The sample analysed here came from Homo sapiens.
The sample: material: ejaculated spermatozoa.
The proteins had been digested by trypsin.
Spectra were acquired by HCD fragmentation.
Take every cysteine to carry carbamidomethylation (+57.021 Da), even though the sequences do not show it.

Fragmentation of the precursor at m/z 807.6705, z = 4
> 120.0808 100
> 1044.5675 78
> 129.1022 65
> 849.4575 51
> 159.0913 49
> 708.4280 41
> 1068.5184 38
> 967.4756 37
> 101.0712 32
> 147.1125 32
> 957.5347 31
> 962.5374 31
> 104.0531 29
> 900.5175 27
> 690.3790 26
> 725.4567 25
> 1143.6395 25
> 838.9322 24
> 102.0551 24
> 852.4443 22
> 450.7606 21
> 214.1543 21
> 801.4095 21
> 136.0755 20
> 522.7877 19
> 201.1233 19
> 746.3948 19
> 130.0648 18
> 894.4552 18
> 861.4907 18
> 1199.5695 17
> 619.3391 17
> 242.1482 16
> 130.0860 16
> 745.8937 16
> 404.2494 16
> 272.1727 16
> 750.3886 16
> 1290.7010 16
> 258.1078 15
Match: QLLKELPSEQQEQWEAFVSGPLAETNKK, 90%
PTMs: none; Chemical formula: C144H227N37O47; Mass error: +0.6 ppm; Cleavages seen: 13 of 27; Protein: Serine/threonine-protein phosphatase 6 regulatory subunit 1 (PPP6R1, Q9UPN7); Neutral mass: 3226.653 Da; Residues whose order the peaks leave open: Q1-L2, L3-L6, P7-Q11, E12-Q13, E15-A16, P21-L22, E24-K27
Peak identities: 101.0712: a_1+, 102.0551: Imm-E, 120.0808: Imm-F, 129.1022: y_1-H2O+, 130.0860: y_1-NH3+, 147.1125: y_1+, 159.0913: Imm-W, 214.1543: a_2+, 242.1482: b_2+, 258.1078: int(EQ), 450.7606: y_8++, 522.7877: y_10++, 619.3391: y_5+, 690.3790: y_6+, 708.4280: b_6-NH3+, 725.4567: b_6+, 745.8937: y_14++, 746.3948: y_14++ isotope, 838.9322: y_15++, 894.4552: y_16-NH3++, 900.5175: y_8+, 957.5347: y_9+, 967.4756: y_17++, 1044.5675: y_10+, 1143.6395: y_11+, 1290.7010: y_12+